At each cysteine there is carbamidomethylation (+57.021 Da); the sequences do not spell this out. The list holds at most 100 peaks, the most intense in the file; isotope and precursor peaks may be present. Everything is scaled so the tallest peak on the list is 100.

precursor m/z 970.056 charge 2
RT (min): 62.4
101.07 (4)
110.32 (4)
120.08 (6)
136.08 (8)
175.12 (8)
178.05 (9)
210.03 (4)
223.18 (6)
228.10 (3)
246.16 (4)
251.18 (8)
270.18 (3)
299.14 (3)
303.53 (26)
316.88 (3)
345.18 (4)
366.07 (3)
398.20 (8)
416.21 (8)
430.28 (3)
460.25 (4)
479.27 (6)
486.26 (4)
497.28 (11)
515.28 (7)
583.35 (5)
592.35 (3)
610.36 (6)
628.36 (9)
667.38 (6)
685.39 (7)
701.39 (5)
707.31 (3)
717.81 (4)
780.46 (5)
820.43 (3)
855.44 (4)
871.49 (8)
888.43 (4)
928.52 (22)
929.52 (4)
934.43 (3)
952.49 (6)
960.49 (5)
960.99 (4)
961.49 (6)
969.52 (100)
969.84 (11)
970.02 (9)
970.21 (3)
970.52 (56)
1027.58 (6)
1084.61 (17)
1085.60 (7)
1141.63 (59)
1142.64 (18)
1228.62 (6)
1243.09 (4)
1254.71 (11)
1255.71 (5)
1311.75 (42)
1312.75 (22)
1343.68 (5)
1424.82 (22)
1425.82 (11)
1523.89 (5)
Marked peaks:
ion	m/z
y1 +R	175.12
y2 +A	246.16
y4 +AL	430.28
y7 +AAE	701.39
y9 +GI	871.49
y10 +G	928.52
y11 +V	1027.58
y12 +G	1084.61
y13 +G	1141.63
y14 +I	1254.71
y15 +G	1311.75
y16 +L	1424.82
y17 +V	1523.89
b4	345.18
b5 +A	416.21
b6 +V	515.28
b7 +L	628.36
b8 +G	685.39
b3-H2O	228.10
b5-H2O	398.20
b6-H2O	497.28
b7-H2O	610.36
b8-H2O	667.38
b9-H2O	780.46
int. VAV	270.18
y10 iso1	929.52
y13 iso1	1142.64
y14 iso1	1255.71
y15 iso1	1312.75
y16 iso1	1425.82
Leading candidate: GSTVAVLGIGGVGGIAAEALAR
ID confidence: firm
Other possibilities: none in contention
Modified residues: none | Intensity explained: 50% | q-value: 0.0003 | Neutral mass: 1938.097 Da | Residues whose order the peaks leave open: G1-V4, G14-I15, A16-E18, A19-L20

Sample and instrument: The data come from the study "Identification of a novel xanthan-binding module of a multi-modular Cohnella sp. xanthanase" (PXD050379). The sample comes from Cohnella sp. A xanthan-degrading Cohnella sp. isolate from spoiled food thickener was grown on LB, glucose mineral medium or xanthan mineral medium. Culture supernatant secretomes (three biological replicates per medium) were compared by label-free proteomics to find xanthan-induced enzymes, leading to the xanthanase CspXan9 and its novel CBM66 xanthan-binding module. Proteolysis was carried out with trypsin. Instrument: Q Exactive HF; fragmentation: HCD.